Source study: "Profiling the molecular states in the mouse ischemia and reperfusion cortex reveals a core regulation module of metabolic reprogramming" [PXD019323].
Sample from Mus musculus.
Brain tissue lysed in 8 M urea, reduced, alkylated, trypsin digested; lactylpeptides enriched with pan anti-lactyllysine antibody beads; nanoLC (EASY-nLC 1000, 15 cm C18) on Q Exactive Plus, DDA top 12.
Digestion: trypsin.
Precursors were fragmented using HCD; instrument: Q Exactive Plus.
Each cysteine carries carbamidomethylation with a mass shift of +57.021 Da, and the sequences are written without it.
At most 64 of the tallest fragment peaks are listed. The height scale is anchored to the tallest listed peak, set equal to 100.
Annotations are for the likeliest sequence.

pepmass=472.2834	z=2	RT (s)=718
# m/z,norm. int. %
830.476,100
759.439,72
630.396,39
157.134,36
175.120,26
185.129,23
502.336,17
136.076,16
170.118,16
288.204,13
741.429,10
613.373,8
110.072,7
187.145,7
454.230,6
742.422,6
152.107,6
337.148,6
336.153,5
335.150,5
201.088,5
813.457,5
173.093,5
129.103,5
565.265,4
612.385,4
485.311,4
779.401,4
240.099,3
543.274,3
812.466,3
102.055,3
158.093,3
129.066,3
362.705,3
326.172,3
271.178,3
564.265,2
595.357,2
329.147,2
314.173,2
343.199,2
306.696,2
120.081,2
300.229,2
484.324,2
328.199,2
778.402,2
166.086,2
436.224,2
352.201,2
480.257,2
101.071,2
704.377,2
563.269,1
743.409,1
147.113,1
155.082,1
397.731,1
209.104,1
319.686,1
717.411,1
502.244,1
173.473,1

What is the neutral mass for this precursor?
Multiplying (m/z − 1.00728) by 2 gives a neutral mass of 942.552 Da.

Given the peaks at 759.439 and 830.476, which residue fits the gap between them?
A gap of 71.037 fits alanine (A), residue mass 71.037.

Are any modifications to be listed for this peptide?
Yes, this peptide carries hydroxyisobutyrylation on K5.

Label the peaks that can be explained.
101.071 [imm Q] | 102.055 [imm E] | 157.134 [a2] | 158.093 [y1-NH3] | 173.093 [internal AE-CO] | 175.120 [y1] | 185.129 [b2] | 201.088 [internal AE] | 271.178 [y2-NH3] | 288.204 [y2] | 314.173 [b3] | 329.147 [internal AEQ] | 343.199 [internal QK(hib)] | 484.324 [y3-H2O] | 485.311 [y3-NH3] | 502.336 [y3] | 612.385 [y4-H2O] | 613.373 [y4-NH3] | 630.396 [y4] | 741.429 [y5-H2O] | 759.439 [y5] | 812.466 [y6-H2O] | 813.457 [y6-NH3] | 830.476 [y6]

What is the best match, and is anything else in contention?
IAEQK(hib)LR
Est. probability: 0.90

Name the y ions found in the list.
y1, y2, y3, y4, y5 and y6.